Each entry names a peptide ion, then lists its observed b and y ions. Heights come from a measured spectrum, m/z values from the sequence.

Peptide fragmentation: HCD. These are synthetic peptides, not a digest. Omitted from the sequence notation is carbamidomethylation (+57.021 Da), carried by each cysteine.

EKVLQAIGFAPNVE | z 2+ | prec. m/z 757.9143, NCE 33
1) 148.060 ... 16 <y1>
2) 247.129 ... 22 <y2>
3) 258.145 ... 8 <b2>
4) 357.213 ... 12 <b3>
5) 361.172 ... 6 <y3>
6) 458.225 ... 100 <y4>
7) 470.297 ... 8 <b4>
8) 493.787 ... 1 <b9++>
9) 529.262 ... 18 <y5>
10) 598.356 ... 7 <b5>
11) 669.393 ... 10 <b6>
12) 684.388 ... 2 <b13++>
13) 733.352 ... 2 <y7>
14) 782.477 ... 13 <b7>
15) 839.499 ... 5 <b8>
16) 846.436 ... 2 <y8>
17) 986.567 ... 12 <b9>
18) 1057.604 ... 33 <b10>
19) 1268.700 ... 9 <b12>

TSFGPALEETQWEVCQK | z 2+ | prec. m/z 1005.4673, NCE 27
1) 147.113 ... 10 <y1>
2) 189.087 ... 8 <b2>
3) 275.171 ... 15 <y2>
4) 336.155 ... 2 <b3>
5) 393.177 ... 12 <b4>
6) 435.202 ... 87 <y3>
7) 534.270 ... 48 <y4>
8) 561.267 ... 14 <b6>
9) 663.313 ... 42 <y5>
10) 668.796 ... 2 <y10++>
11) 674.351 ... 15 <b7>
12) 725.338 ... 3 <y11++>
13) 803.393 ... 8 <b8>
14) 809.383 ... 72 <y13++>
15) 837.893 ... 46 <y14++>
16) 849.392 ... 47 <y6>
17) 911.427 ... 40 <y15++>
18) 932.436 ... 7 <b9>
19) 954.943 ... 4 <y16++>
20) 977.451 ... 25 <y7>
21) 1033.484 ... 4 <b10>
22) 1078.499 ... 45 <y8>
23) 1161.542 ... 6 <b11>
24) 1207.541 ... 59 <y9>
25) 1336.584 ... 100 <y10>
26) 1347.622 ... 3 <b12>
27) 1449.668 ... 40 <y11>
28) 1476.664 ... 4 <b13>
29) 1520.705 ... 9 <y12>
30) 1575.733 ... 3 <b14>
31) 1617.758 ... 26 <y13>
32) 1674.779 ... 16 <y14>

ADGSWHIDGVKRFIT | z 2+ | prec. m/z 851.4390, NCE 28
1) 244.093 ... 3 <b3>
2) 331.125 ... 5 <b4>
3) 536.319 ... 10 <y4>
4) 593.341 ... 44 <y10++>
5) 654.263 ... 36 <b6>
6) 661.834 ... 13 <b12++>
7) 664.414 ... 14 <y5>
8) 686.380 ... 22 <y11++>
9) 729.896 ... 7 <y12++>
10) 735.368 ... 27 <b13++>
11) 758.407 ... 95 <y13++>
12) 767.347 ... 20 <b7>
13) 791.910 ... 100 <b14++>
14) 815.920 ... 7 <y14++>
15) 820.504 ... 62 <y7>
16) 882.374 ... 30 <b8>
17) 935.531 ... 52 <y8>
18) 1038.464 ... 7 <b10>
19) 1048.615 ... 44 <y9>
20) 1185.674 ... 29 <y10>

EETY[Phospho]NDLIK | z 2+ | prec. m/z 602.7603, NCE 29
1) 147.113 ... 21 <y1>
2) 259.092 ... 4 <b2>
3) 260.197 ... 11 <y2>
4) 373.281 ... 5 <y3>
5) 473.718 ... 39 <y7++>
6) 488.308 ... 6 <y4>
7) 602.351 ... 100 <y5>
8) 845.380 ... 16 <y6>
9) 946.428 ... 21 <y7>